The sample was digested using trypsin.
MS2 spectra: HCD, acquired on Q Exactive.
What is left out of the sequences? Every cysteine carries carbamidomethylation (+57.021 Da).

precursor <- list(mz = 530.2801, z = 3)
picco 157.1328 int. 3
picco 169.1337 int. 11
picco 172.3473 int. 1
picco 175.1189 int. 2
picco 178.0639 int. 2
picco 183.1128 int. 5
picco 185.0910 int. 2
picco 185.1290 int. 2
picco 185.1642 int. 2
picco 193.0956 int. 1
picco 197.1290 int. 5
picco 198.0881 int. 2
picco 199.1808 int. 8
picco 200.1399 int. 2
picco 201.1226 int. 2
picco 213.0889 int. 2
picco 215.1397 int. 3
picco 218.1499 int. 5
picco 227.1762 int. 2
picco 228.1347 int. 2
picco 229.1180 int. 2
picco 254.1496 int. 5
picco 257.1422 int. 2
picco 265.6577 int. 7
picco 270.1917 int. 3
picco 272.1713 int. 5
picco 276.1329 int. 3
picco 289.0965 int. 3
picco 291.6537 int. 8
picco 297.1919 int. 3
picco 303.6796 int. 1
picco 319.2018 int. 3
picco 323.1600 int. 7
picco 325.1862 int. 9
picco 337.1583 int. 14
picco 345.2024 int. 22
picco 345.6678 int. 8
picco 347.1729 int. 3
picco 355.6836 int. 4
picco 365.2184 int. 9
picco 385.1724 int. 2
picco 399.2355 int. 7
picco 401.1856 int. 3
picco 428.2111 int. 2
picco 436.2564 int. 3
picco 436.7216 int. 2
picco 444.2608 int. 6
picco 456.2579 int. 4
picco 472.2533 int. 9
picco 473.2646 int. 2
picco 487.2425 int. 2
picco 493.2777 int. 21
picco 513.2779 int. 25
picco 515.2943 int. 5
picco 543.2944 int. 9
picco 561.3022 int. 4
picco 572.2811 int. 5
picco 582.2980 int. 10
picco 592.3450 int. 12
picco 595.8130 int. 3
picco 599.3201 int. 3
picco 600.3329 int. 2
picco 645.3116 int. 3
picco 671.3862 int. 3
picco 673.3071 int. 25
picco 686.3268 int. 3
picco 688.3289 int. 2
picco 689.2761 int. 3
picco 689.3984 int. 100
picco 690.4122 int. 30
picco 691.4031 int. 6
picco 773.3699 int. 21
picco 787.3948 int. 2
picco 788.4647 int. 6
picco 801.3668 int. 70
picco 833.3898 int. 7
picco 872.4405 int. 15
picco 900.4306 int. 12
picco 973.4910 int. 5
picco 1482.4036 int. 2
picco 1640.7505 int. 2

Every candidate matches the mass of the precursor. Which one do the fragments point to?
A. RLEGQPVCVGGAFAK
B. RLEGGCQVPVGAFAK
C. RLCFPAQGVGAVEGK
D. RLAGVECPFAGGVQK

The answer is B.

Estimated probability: 0.99
Explained peaks: int. VP-28 at 169.1337 | y3^2 at 183.1128 | int. VP at 197.1290 | y2-18 at 200.1399 | y2-17 at 201.1226 | y2 at 218.1499 | int. QV at 228.1347 | int. PVG at 254.1496 | b5^2 at 257.1422 | b2 at 270.1917 | int. GAF at 276.1329 | int. CQ at 289.0965 | int. QVP at 325.1862 | b6^2 at 337.1583 | y7^2 at 345.2024 | int. GAFA at 347.1729 | y3 at 365.2184 | b3 at 399.2355 | b7^2 at 401.1856 | y4 at 436.2564 | b4 at 456.2579 | int. PVGAF at 472.2533 | y5 at 493.2777 | b5 at 513.2779 | int. PVGAFA at 543.2944 | y6 at 592.3450 | a6 at 645.3116 | b6 at 673.3071 | y7 at 689.3984 | a7 at 773.3699 | y8 at 788.4647 | b7 at 801.3668 | a8 at 872.4405 | b8 at 900.4306